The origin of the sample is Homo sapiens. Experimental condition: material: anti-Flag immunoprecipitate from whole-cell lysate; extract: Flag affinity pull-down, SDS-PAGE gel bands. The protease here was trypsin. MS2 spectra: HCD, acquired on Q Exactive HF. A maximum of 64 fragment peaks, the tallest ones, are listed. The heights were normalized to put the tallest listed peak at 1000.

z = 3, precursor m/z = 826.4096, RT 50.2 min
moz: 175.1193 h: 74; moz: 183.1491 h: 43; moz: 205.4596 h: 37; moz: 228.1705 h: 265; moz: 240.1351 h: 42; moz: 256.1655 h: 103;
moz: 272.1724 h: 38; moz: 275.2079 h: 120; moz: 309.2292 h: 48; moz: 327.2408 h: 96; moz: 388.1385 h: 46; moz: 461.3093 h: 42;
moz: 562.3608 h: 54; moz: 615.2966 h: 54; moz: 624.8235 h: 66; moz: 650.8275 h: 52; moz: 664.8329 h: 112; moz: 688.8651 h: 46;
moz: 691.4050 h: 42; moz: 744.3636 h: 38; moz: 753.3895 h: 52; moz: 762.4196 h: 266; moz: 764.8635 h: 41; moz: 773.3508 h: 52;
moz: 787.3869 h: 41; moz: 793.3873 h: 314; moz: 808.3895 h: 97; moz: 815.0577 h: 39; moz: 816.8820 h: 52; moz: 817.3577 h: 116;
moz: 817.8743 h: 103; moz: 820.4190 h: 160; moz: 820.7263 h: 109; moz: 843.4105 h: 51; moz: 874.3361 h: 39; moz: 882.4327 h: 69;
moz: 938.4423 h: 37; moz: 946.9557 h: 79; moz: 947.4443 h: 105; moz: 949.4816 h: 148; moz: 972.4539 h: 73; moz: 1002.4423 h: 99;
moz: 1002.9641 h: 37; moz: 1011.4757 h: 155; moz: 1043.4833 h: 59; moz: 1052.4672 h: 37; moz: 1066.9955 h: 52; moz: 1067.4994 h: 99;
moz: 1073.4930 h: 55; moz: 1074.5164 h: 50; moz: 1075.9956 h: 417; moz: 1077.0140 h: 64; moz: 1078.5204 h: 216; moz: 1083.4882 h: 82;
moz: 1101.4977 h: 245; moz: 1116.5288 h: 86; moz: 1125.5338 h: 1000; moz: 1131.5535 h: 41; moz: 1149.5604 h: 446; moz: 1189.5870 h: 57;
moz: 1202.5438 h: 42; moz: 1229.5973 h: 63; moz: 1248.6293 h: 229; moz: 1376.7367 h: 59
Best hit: not identified